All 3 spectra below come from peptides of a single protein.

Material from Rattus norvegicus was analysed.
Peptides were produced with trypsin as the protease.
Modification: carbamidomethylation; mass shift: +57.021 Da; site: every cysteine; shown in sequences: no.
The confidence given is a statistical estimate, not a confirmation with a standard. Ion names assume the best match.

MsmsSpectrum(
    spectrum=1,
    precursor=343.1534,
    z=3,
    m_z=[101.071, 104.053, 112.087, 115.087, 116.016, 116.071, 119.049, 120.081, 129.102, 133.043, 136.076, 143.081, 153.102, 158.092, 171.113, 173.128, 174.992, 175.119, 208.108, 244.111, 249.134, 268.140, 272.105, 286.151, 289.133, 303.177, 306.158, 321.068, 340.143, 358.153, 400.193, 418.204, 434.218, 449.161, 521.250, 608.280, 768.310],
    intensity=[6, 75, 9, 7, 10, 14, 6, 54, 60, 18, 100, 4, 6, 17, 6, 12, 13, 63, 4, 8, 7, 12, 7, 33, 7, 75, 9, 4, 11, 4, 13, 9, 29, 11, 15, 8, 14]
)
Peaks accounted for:
y1 +R	175.12
y2 +Q	303.18
y3 +M	434.22
y4 +S	521.25
y5 +S	608.28
y6 +C	768.31
y1-NH3	158.09
y2-NH3	286.15
int KC	289.13
imm Q	101.07
imm M	104.05
imm R-NH3	112.09
imm C(cam)	133.04
Suggested sequence: MKCSSMQR
Conf.: high

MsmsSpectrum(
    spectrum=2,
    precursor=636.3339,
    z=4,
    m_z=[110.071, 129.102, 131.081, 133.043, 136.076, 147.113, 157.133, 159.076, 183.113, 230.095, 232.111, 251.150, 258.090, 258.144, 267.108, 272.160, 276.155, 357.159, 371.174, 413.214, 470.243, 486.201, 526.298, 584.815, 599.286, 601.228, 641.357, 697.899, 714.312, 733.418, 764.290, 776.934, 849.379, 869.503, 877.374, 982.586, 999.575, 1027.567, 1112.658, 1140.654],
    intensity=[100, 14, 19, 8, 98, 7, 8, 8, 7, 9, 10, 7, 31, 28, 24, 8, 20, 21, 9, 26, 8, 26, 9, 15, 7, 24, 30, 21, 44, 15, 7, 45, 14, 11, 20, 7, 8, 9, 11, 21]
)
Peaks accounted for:
y1 +K	147.11
y2 +E	276.16
y3 +H	413.21
y4 +L	526.30
y9^2	584.82
y10^2 +L	641.36
y11^2 +I	697.90
y12^2 +A	733.42
y13^2 +S	776.93
b3 +LPC	371.17
b4 +V	470.24
b5 +E	599.29
b6 +D	714.31
b7 +Y	877.37
y1-H2O	129.10
y2-H2O	258.14
a7	849.38
int SA-CO	131.08
int SA	159.08
int PC-CO	230.10
int LH	251.15
int PC	258.09
int HE	267.11
int LSA	272.16
int PCV	357.16
int PCVE	486.20
int PCVED	601.23
int PCVEDY	764.29
imm H	110.07
imm C(cam)	133.04
imm Y	136.08
Suggested sequence: LPCVEDYLSAILNRLCVLHEK
Conf.: high

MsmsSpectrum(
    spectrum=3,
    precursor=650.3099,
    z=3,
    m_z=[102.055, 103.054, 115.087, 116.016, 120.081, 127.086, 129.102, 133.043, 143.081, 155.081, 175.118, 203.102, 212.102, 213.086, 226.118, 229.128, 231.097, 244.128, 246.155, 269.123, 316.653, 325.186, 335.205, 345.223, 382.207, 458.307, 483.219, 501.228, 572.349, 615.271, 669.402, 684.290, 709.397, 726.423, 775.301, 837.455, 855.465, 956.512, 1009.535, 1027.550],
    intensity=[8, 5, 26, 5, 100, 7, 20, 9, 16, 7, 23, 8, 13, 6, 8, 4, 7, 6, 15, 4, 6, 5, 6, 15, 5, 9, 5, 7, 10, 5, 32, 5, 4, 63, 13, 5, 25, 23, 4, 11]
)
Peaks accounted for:
y1 +R	175.12
y2 +A	246.16
y3 +V	345.22
y4 +L	458.31
y5 +N	572.35
y6 +P	669.40
y6^2	335.21
y7 +G	726.42
y8 +E	855.47
y9 +T	956.51
y10 +A	1027.55
b2 +AA	143.08
b5 +DKD	501.23
b6 +N	615.27
b7 +C	775.30
y2-NH3	229.13
y7-NH3	709.40
y8-H2O	837.46
y10-H2O	1009.54
b5-H2O	483.22
a2	115.09
int GP-CO	127.09
int GP	155.08
int TE-CO	203.10
int PN	212.10
int TE-H2O	213.09
int TE	231.10
int DK	244.13
int GPN	269.12
int PNL	325.19
int GPNL	382.21
imm E	102.06
imm F	120.08
imm C(cam)	133.04
Suggested sequence: AADKDNCFATEGPNLVAR
Conf.: high

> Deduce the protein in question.
Albumin (Alb, P02770).

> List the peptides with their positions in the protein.
MKCSSMQR (222-229), LPCVEDYLSAILNRLCVLHEK (470-490), AADKDNCFATEGPNLVAR (585-602).

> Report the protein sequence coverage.
The coverage comes to 47 of 608 residues, or 8%.